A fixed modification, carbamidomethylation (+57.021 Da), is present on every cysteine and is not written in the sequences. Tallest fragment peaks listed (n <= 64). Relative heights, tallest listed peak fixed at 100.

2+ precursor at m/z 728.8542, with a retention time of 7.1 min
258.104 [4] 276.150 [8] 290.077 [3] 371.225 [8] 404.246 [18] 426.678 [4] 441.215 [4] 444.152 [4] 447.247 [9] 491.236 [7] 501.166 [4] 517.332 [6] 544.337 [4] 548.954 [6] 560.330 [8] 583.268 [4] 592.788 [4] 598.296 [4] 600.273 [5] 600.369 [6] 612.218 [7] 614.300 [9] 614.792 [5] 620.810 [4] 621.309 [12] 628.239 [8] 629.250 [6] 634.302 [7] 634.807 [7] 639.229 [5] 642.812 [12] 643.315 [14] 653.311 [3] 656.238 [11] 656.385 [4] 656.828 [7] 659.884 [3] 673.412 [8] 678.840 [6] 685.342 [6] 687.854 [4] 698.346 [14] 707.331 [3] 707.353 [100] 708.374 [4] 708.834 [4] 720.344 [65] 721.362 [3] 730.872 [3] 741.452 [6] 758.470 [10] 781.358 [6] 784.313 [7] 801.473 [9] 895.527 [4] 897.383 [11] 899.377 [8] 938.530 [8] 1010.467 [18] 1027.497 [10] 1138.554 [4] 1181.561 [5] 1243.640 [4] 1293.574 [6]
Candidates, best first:
- TAGCEHQLLK(carb)EK [0.75]
- TAGCEHQLLKEK(carb) [0.15]
Too few site-determining ions to place the modification firmly.
Ions assigned for the first candidate: y2 276.15, y3 447.25, b5-H2O 501.17, y4 560.33, y9++ 614.30, a6 628.24, y10-NH3++ 634.30, y10-NH3++ 13C 634.81, y10++ 642.81, y10++ 13C 643.32, b6 656.24, y5-NH3 656.39, y5 673.41, precursor-NH3++ 720.34, b7 784.31, y6 801.47, b8 897.38, y7 938.53, b9 1010.47, b10 1181.56, b11-NH3 1293.57

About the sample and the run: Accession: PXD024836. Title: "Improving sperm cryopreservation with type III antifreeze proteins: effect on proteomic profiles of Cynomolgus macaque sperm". The protein sample was treated with trypsin for digestion. The experiment used timsTOF Pro as its mass spectrometer.